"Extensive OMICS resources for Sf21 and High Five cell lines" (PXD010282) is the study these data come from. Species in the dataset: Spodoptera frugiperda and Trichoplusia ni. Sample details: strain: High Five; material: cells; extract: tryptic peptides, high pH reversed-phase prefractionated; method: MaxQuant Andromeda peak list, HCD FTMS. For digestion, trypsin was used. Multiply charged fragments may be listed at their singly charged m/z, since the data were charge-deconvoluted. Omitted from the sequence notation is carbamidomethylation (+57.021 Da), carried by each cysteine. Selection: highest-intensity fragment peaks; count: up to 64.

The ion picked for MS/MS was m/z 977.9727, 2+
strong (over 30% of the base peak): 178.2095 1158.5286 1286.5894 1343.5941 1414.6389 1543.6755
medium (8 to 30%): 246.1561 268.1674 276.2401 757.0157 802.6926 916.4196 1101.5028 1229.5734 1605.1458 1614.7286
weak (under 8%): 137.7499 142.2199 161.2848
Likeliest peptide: VLGAAEAGGAGGGAGGGAGGGAGEAR
Posterior probability: 90%
Modified residues: none; Matched intensity: 77%; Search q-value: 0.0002; From protein: Exocyst complex component 1 (LOC113505914, A0A7E5WUR5); Residues: 396-421; Species: Trichoplusia ni; Order taken from the database: V1-A4, G12-A14, G15-E24, A25-R26
Assignments: 246.1561 -> y(2) | 916.4196 -> y(12) | 1101.5028 -> y(15) | 1158.5286 -> y(16) | 1229.5734 -> y(17) | 1286.5894 -> y(18) | 1343.5941 -> y(19) | 1414.6389 -> y(20) | 1543.6755 -> y(21) | 1614.7286 -> y(22)